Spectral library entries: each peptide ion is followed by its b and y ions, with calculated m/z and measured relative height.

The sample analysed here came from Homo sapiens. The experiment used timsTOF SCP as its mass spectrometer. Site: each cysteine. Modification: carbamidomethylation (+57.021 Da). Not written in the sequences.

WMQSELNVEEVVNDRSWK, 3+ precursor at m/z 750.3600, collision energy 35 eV
318.1271;0.41 "b2"
333.1921;0.37 "y2"
446.1856;0.64 "b3"
452.7354;0.46 "y7++"
566.7909;0.69 "y9++"
576.3253;0.33 "y4"
662.2603;0.69 "b5"
680.8464;0.69 "y11++"
691.3522;0.32 "y5"
737.8679;0.70 "y12++"
794.4099;0.43 "y13++"
805.3951;0.63 "y6"
858.9312;0.67 "y14++"
902.4472;0.54 "y15++"
904.4636;0.36 "y7"
958.9440;0.47 "b16++"
966.4765;1.00 "y16++"
988.4557;0.28 "b8"
1003.5320;0.51 "y8"
1031.9967;0.61 "y17++"
1261.6172;0.33 "y10"

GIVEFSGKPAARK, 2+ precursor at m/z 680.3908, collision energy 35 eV
270.1812;0.35 "b3"
303.2139;0.38 "y2"
374.2510;0.37 "y3"
399.2238;0.59 "b4"
445.2881;0.41 "y4"
542.3409;1.00 "y5"
546.2922;0.53 "b5"
633.3243;0.25 "b6"
670.4359;0.25 "y6"
690.3457;0.35 "b7"
727.4573;0.65 "y7"
814.4894;0.32 "y8"
818.4407;0.23 "b8"
915.4935;0.29 "b9"
961.5578;0.22 "y9"
986.5306;0.29 "b10"
1090.6003;0.40 "y10"
1189.6688;0.17 "y11"
1213.6688;0.18 "b12"

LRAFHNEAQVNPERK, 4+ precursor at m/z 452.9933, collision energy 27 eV
265.1583;0.09 "y4++"
270.1924;0.05 "b2"
303.2139;0.08 "y2"
313.1821;0.10 "b5++"
322.1797;0.09 "y5++"
341.2296;0.06 "b3"
370.2036;0.37 "b6++"
432.2565;0.30 "y3"
434.7249;0.93 "b7++"
435.7432;0.07 "y7++"
470.2434;1.00 "b8++"
471.2618;0.14 "y8++"
488.2980;0.22 "b4"
529.3093;0.88 "y4"
534.2727;0.62 "b9++"
535.7831;0.10 "y9++"
583.8069;0.08 "b10++"
592.8046;0.08 "y10++"
625.3569;0.34 "b5"
640.8284;0.08 "b11++"
643.3522;0.31 "y5"
739.3998;0.07 "b6"
742.4206;0.03 "y6"
770.3868;0.05 "y13++"
868.4424;0.06 "b7"
870.4792;0.07 "y7"
939.4796;0.15 "b8"
941.5163;0.03 "y8"
1067.5381;0.06 "b9"

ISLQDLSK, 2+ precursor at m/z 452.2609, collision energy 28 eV
347.2289;0.70 "y3"
442.2660;0.30 "b4"
462.2558;0.37 "y4"
557.2930;0.35 "b5"
590.3144;0.16 "y5"
703.3985;0.73 "y6"
790.4305;1.00 "y7"

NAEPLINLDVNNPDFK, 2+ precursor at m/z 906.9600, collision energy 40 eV
294.1812;0.32 "y2"
315.1299;0.63 "b3"
412.1827;0.67 "b4"
506.2609;0.55 "y4"
525.2667;0.72 "b5"
620.3038;0.36 "y5"
638.3508;1.00 "b6"
734.3468;0.35 "y6"
833.4152;0.60 "y7"
865.4778;0.52 "b8"
948.4421;0.44 "y8"
980.5048;0.53 "b9"
1061.5262;0.13 "y9"
1175.5691;0.35 "y10"
1288.6532;0.38 "y11"
1498.7900;0.39 "y13"

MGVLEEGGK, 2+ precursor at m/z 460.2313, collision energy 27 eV
261.1557;0.33 "y3"
288.1376;0.46 "b3"
390.1983;0.54 "y4"
401.2217;0.19 "b4"
519.2409;0.84 "y5"
632.3250;1.00 "y6"
731.3934;0.48 "y7"
788.4149;0.74 "y8"

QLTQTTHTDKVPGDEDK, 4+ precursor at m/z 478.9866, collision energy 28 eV
262.1397;0.41 "y2"
330.6454;0.60 "y6++"
343.1976;0.75 "b3"
380.1796;0.42 "y7++"
391.1823;0.37 "y3"
506.2093;0.20 "y4"
513.7462;0.48 "b9++"
552.2644;0.23 "y10++"
563.2308;0.89 "y5"
620.7938;0.42 "y11++"
660.2835;1.00 "y6"
721.8416;0.40 "y13++"
759.3519;0.09 "y7"
887.4469;0.37 "y8"
1103.5215;0.41 "y10"

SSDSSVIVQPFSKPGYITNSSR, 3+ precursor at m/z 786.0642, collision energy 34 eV
290.0983;0.33 "b3"
377.1303;0.39 "b4"
464.1623;0.47 "b5"
497.7513;0.44 "y9++"
561.7988;0.66 "y10++"
563.2308;0.52 "b6"
564.2736;0.37 "y5"
676.3148;0.68 "b7"
677.3577;0.30 "y6"
727.3754;0.87 "y13++"
758.8857;0.60 "b15++"
775.3832;0.45 "b8"
791.4046;1.00 "y14++"
840.9388;0.69 "y15++"
897.4809;0.50 "y16++"
903.4418;0.23 "b9"
947.0151;0.59 "y17++"
990.5311;0.37 "y18++"
994.4952;0.19 "y9"
1000.4946;0.26 "b10"
1034.0471;0.28 "y19++"
1091.5605;0.38 "y20++"
1122.5902;0.19 "y10"

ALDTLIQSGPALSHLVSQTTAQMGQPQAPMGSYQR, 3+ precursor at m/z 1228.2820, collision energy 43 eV
466.2408;0.56 "y3"
514.2872;0.50 "b5"
610.2944;0.63 "y5"
627.3712;0.43 "b6"
755.4298;1.00 "b7"
789.8612;0.75 "y14++"
825.3798;0.88 "y15++"
838.3876;0.84 "y7"
842.4618;0.34 "b8"
899.4833;0.54 "b9"
909.4247;0.40 "y8"
916.4993;0.23 "b18++"
967.0231;0.67 "b19++"
1033.9728;0.65 "y19++"
1134.5360;0.41 "y10"
1275.1550;0.33 "b25++"

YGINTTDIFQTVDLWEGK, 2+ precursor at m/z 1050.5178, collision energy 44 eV
221.0921;0.84 "b2"
333.1768;0.70 "y3"
448.2191;0.89 "b4"
519.2562;1.00 "y4"
549.2667;0.32 "b5"
632.3402;0.31 "y5"
650.3144;0.80 "b6"
747.3672;0.17 "y6"
765.3414;0.40 "b7"
846.4356;0.48 "y7"
878.4254;0.20 "b8"
947.4833;0.52 "y8"
1025.4939;0.50 "b9"
1222.6102;0.41 "y10"
1450.7213;0.30 "y12"

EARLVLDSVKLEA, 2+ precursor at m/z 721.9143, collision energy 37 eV
332.1816;1.00 "y3"
460.2766;0.90 "y4"
470.2722;0.47 "b4"
559.3450;0.55 "y5"
569.3406;0.60 "b5"
646.3770;0.58 "y6"
682.4246;0.47 "b6"
761.4039;0.98 "y7"
797.4516;0.54 "b7"
874.4880;0.84 "y8"
884.4836;0.55 "b8"
983.5520;0.90 "b9"
1111.6470;0.38 "b10"

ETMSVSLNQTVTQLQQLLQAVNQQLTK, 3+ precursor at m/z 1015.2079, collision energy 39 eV
361.2445;1.00 "y3"
362.1380;0.72 "b3"
449.1701;0.62 "b4"
548.2385;0.59 "b5"
731.4046;0.81 "y6"
748.3546;0.58 "b7"
830.4730;0.42 "y7"
901.5101;0.24 "y8"
1029.5687;0.38 "y9"
1291.6199;0.13 "b12"

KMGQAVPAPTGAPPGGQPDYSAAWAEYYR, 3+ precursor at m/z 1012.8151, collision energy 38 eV
501.2456;0.58 "y3"
555.2922;0.66 "b12++"
603.8186;0.25 "b13++"
615.3283;0.83 "b6"
630.2882;0.28 "y4"
701.3253;0.21 "y5"
712.3810;0.47 "b7"
746.3306;0.53 "y12++"
773.3958;0.71 "b17++"
783.4182;0.42 "b8"
887.4046;0.28 "y6"
958.4418;0.18 "y7"
964.4341;0.80 "y17++"
1004.4833;1.00 "b21++"
1028.4634;0.31 "y19++"
1029.4789;0.45 "y8"
1040.0018;0.25 "b22++"
1109.5771;0.40 "b12"
1116.5109;0.16 "y9"
1127.5137;0.31 "y21++"
1211.5586;0.53 "y23++"
1417.7257;0.21 "b16"